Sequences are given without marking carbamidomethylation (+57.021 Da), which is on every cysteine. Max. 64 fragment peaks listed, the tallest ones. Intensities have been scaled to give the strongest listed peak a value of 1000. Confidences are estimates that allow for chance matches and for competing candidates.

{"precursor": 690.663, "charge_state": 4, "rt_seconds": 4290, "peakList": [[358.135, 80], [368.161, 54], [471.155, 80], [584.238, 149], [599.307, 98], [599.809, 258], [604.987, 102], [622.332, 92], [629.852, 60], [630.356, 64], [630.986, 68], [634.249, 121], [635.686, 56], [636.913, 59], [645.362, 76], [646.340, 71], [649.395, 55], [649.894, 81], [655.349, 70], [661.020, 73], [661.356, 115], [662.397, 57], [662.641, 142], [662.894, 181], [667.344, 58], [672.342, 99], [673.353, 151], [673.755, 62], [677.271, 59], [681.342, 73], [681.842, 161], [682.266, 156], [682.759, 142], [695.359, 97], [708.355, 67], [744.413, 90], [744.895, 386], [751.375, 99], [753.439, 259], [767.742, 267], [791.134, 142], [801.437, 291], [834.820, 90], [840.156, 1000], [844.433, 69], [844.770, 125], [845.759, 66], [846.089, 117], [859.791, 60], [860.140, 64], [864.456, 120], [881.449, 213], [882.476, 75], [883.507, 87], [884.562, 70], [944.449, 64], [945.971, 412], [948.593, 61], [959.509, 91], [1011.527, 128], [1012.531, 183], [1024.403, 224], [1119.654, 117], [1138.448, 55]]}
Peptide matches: {"IKFLPKLRYLPTPVTKIEQTARF": 0.90}
Bond coverage: 9 of 22
Matched peaks:
y5: 622.332
b10 2+: 636.913
y11 2+: 645.362
y22 4+: 662.397
y13 2+: 744.413
y6: 751.375
y19 3+: 753.439
y20 3+: 791.134
y21 3+: 840.156
y7: 864.456
b16 2+: 948.593

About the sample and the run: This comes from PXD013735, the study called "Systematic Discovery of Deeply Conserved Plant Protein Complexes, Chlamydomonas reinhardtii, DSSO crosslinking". The sample material stems from Chlamydomonas reinhardtii. The peptides result from digestion with chymotrypsin. The fragmentation method was CID, and the measurements were made on Orbitrap Fusion Lumos.